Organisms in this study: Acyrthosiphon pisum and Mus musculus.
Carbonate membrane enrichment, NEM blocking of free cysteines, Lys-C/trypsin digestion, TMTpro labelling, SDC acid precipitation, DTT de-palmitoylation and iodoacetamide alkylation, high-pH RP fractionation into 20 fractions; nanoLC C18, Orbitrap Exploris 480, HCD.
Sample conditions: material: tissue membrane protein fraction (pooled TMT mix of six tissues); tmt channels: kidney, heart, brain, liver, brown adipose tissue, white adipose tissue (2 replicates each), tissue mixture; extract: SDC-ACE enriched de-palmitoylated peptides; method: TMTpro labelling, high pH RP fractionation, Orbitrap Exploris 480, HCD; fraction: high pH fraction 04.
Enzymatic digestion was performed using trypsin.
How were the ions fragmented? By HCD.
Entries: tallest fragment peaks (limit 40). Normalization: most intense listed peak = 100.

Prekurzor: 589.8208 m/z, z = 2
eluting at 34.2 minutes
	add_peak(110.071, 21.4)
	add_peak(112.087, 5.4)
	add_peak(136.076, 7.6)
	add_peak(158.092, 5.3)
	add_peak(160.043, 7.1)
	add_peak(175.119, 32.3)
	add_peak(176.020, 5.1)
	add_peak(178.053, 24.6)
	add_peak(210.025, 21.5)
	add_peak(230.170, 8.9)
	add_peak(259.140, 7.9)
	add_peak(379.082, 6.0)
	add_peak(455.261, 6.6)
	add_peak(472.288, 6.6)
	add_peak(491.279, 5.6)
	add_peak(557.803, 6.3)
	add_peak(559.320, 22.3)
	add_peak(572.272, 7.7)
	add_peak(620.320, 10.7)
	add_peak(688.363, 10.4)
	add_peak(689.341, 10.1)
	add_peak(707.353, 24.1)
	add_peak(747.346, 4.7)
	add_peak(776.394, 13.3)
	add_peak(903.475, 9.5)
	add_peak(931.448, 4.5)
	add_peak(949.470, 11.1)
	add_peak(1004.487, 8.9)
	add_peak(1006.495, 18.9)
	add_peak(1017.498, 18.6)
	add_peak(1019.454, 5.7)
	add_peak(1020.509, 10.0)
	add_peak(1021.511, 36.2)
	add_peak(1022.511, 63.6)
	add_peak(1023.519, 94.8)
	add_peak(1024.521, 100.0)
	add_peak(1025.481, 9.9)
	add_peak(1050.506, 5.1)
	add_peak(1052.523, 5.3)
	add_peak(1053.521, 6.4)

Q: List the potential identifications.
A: (tmtpro)-GEESPVTR
Match probability: 99%
Could also be: none

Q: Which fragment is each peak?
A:
  112.09 imm. R-NH3
  158.09 y1-NH3
  175.12 y1
  259.14 y2-NH3
  455.26 y4-NH3
  472.29 y4
  491.28 b2
  559.32 y5
  620.32 b3
  688.36 y6
  689.34 b4-H2O
  707.35 b4
  903.48 b6

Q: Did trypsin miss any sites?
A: No missed cleavages.

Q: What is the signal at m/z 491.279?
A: The peak at m/z 491.279 is b2: the first 2 residues (GE), charge 1+.